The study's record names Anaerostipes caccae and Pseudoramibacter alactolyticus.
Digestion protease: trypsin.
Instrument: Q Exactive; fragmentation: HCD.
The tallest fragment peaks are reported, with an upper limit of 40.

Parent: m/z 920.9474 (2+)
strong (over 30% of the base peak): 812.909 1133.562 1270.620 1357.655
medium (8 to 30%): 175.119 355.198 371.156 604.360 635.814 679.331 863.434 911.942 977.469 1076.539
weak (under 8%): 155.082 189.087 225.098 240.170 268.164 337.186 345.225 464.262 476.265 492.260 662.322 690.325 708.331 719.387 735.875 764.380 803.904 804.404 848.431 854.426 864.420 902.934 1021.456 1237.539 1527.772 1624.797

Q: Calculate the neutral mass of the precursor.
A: 1839.880 Da, calculated as (m/z − 1.00728) × 2.

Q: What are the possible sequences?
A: DTPGLSHGVEEDKMGIR (0.99)

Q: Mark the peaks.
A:
175.119  y1 +R
345.225  y3 +GI
476.265  y4 +M
604.360  y5 +K
719.387  y6 +D
848.431  y7 +E
977.469  y8 +E
1076.539  y9 +V
1133.562  y10 +G
1270.620  y11 +H
635.814  y11++
1357.655  y12 +S
679.331  y12++
735.875  y13++ +L
1527.772  y14 +G
764.380  y14++
812.909  y15++ +P
863.434  y16++ +T
371.156  b4
708.331  b7 +LSH
864.420  b9 +GV
1237.539  b12 +EED
803.904  y15-H2O++
804.404  y15-NH3++
854.426  y16-H2O++
690.325  b7-H2O
189.087  a2
911.942  p-H2O++
155.082  internal PG
225.098  internal SH
268.164  internal PGL
355.198  internal PGLS
492.260  internal PGLSH